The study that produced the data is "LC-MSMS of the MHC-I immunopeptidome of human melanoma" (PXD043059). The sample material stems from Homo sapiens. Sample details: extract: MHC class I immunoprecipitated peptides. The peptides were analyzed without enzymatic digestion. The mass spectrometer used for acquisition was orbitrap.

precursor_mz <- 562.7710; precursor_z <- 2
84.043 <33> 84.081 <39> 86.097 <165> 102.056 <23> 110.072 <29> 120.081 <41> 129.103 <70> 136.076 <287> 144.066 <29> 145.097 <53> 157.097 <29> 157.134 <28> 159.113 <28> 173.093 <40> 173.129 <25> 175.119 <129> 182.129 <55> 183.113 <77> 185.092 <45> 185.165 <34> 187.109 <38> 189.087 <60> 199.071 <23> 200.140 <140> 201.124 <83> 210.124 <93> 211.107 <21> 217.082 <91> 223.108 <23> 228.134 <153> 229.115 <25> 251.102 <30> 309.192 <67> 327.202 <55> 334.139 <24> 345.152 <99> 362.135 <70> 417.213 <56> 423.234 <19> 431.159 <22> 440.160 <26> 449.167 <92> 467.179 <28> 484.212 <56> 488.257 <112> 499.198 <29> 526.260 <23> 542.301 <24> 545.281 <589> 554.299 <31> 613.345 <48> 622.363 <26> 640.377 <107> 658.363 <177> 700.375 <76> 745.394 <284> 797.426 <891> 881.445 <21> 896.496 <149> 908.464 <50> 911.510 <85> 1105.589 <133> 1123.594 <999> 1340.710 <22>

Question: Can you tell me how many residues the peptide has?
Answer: Number of residues: 12.

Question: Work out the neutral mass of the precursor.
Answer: It is 1123.527 Da, since (m/z − 1.00728) × 2 gives that value.

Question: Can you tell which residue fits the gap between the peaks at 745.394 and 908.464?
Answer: Peak-to-peak difference 163.070; matches tyrosine (Y), residue mass 163.063.

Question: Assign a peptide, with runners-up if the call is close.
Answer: DTYSLGGGGAAR - 99%

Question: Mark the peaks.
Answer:
ion	m/z
immonium L/I	86.097
immonium Y	136.076
y1	175.119
a2	189.087
b2-H2O	199.071
b2	217.082
b3-H2O	362.135
b4-H2O	449.167
b4	467.179
y6	488.257
y7	545.281
y8	658.363
y9	745.394
y10	908.464
Probable co-eluting peptide: QVVPSAAQAPR [z=2] - b2 228.134, b3 327.202, y6 613.345, y7 700.375, y8 797.426, y9 896.496